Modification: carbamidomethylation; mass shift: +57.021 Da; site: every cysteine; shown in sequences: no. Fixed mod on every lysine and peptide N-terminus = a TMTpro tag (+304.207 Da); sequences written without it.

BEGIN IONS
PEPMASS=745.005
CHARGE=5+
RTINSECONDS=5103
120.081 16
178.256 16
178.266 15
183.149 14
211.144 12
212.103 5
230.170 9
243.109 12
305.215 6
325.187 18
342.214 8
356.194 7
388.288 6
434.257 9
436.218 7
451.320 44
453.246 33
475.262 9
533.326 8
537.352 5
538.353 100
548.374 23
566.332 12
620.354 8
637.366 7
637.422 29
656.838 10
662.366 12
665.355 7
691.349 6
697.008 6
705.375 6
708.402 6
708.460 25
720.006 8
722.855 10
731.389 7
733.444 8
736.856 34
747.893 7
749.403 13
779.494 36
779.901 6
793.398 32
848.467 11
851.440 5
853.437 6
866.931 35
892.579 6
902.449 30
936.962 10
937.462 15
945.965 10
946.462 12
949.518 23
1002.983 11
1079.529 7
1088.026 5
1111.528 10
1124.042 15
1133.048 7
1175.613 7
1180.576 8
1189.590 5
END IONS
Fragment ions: 451.320 [y1 +K]; 538.353 [y2 +S]; 637.422 [y3 +V]; 708.460 [y4 +A]; 779.494 [y5 +A]; 892.579 [y6 +I]; 434.257 [b1 +E]; 533.326 [b2 +V]; 662.366 [b3 +E]; 749.403 [b4 +S]; 848.467 [b5 +V]; 949.518 [b6 +T]; 1175.613 [b8 +PE]; 656.838 [b9^2 +H]; 736.856 [b10^2 +C]; 793.398 [b11^2 +I]; 866.931 [b12^2 +F]; 902.449 [b13^2 +A]; 945.965 [b14^2 +S]; 1002.983 [b15^2 +N]; 731.389 [b4-18]; 936.962 [b14-18^2]; 1088.026 [b17-18^2]; 1124.042 [b18-17^2]; 1180.576 [b19-17^2]; 183.149 [internal-LP-28]; 211.144 [internal-LP]; 243.109 [internal-NQ]; 325.187 [internal-PIN]; 356.194 [internal-INQ]; 453.246 [internal-PINQ]; 566.332 [internal-PINQI]; 637.366 [internal-PINQIA]; 120.081 [immonium F]; 305.215 [tag ion]; 937.462 [b14-18^2+i]; 946.462 [b14^2+i]
First choice: EVESVTPEHCIFASNTSALPINQIAAVSK - high
Modified residues: only the fixed ones
Calculated monoisotopic mass: 3719.9690 Da
Backbone bonds with an ion: 20 of 28
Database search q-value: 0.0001
Protein: Trifunctional enzyme subunit alpha, mitochondrial (Hadha, Q8BMS1)
Residues the ladder does not order: P7-E8, T16-Q23

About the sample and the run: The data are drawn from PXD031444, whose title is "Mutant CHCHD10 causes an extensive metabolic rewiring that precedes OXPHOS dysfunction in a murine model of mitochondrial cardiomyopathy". The specimen is from Mus musculus. Conditions of this sample: material: heart. Enzymatic digestion was performed using trypsin. The fragmentation method was HCD, and the measurements were made on Orbitrap Fusion Lumos.